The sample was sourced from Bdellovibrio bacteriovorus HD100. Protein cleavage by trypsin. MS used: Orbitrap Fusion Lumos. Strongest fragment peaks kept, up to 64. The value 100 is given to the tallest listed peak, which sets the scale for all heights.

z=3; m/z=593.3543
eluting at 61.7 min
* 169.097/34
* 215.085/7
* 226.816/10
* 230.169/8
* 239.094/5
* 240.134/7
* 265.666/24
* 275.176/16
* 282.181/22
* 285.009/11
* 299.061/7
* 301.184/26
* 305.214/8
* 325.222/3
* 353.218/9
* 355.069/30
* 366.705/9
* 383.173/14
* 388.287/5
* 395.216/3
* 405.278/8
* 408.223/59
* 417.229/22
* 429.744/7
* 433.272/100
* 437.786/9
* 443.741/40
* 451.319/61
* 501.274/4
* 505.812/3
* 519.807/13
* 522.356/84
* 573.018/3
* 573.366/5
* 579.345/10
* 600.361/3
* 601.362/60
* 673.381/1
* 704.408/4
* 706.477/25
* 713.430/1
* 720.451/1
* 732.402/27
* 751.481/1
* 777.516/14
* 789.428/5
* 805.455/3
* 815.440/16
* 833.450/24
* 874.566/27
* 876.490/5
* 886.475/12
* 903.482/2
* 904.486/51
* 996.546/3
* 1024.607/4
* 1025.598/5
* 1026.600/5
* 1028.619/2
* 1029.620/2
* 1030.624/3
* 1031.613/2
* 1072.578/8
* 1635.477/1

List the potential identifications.
[TMTpro]-QPAMTAPALAAK[TMTpro]
Match probability: 0.99

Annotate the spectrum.
- int(PA), 169.097
- int(APA), 240.134
- int(PAL), 282.181
- whole tag, 305.214
- int(APAL), 353.218
- a1, 405.278
- b1, 433.272
- y6++, 437.786
- y1, 451.319
- y2, 522.356
- a3, 573.366
- b3, 601.362
- a4, 704.408
- y4, 706.477
- b4, 732.402
- y5, 777.516
- a5, 805.455
- b5-H2O, 815.440
- b5, 833.450
- y6, 874.566
- a6, 876.490
- b6-H2O, 886.475
- b6, 904.486
- y8-NH3, 1029.620
- b8, 1072.578

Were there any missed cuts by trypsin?
Missed cleavages: none.

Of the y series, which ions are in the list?
y1, y2, y4, y5 and y6.